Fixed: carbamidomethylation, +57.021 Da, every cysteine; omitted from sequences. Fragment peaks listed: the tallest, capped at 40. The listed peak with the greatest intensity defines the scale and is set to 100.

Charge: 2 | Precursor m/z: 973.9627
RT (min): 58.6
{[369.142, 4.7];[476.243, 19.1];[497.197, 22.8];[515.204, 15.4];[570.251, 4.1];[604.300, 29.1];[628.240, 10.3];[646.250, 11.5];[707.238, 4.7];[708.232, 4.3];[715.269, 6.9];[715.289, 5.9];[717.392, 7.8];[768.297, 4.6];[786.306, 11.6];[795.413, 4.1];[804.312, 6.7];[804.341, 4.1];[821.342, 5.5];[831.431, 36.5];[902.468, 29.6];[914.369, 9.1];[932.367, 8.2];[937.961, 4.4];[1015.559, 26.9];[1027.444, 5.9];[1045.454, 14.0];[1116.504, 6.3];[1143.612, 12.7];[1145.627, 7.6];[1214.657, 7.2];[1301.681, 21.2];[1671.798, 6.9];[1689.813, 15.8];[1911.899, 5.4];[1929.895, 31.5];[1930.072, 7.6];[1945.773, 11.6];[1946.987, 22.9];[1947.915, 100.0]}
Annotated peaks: 476.24 (y4), 604.30 (y5 +Q), 717.39 (y6 +L), 831.43 (y7 +N), 902.47 (y8 +A), 1015.56 (y9 +L), 1143.61 (y10 +Q), 1214.66 (y11 +A), 1301.68 (y12 +S), 1689.81 (y15 +QEM), 515.20 (b4), 646.25 (b5 +M), 804.31 (b7 +SA), 932.37 (b8 +Q), 1045.45 (b9 +L), 1116.50 (b10 +A), 1671.80 (y15-H2O), 369.14 (b3-NH3), 497.20 (b4-H2O), 628.24 (b5-H2O), 715.27 (b6-H2O), 786.31 (b7-H2O), 914.37 (b8-H2O), 1027.44 (b9-H2O)
Top hit: EQQEMSAQLANLQSDVR (very strong)
Mods: none | Calculated monoisotopic mass: 1945.9164 Da | Matched intensity: 60% | Bonds covered: 11 of 16 | Residues the ladder does not order: E1-Q2, Q3-E4, S14-R17

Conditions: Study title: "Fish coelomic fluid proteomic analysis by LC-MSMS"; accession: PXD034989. Digestion of the proteins employed trypsin. Instrument of acquisition: timsTOF Pro.